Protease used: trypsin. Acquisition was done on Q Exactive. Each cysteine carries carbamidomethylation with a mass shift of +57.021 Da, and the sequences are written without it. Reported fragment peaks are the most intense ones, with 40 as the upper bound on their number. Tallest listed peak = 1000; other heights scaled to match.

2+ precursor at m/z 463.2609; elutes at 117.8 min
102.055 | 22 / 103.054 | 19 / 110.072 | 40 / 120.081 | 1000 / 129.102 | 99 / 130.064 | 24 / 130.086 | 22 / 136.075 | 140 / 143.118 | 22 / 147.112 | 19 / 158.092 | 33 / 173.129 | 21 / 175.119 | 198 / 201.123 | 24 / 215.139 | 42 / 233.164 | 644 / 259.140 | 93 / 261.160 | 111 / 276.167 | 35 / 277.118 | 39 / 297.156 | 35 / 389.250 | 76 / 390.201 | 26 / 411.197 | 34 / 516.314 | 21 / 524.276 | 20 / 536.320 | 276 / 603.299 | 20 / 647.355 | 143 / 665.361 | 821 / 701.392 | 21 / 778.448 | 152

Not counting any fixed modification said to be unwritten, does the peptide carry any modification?
The answer is no.

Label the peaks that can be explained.
147.112: y1 +K, 536.320: y4 +KFN, 778.448: y6 +IE, 261.160: b2 +FI, 390.201: b3 +E, 665.361: b5 +KF, 129.102: y1-18, 130.086: y1-17, 647.355: b5-18, 233.164: a2, 102.055: immonium E, 120.081: immonium F

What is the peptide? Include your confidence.
FIEKFNK - 0.95

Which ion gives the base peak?
The peak at m/z 120.081 is assigned to immonium F, which represents the immonium ion of phenylalanine.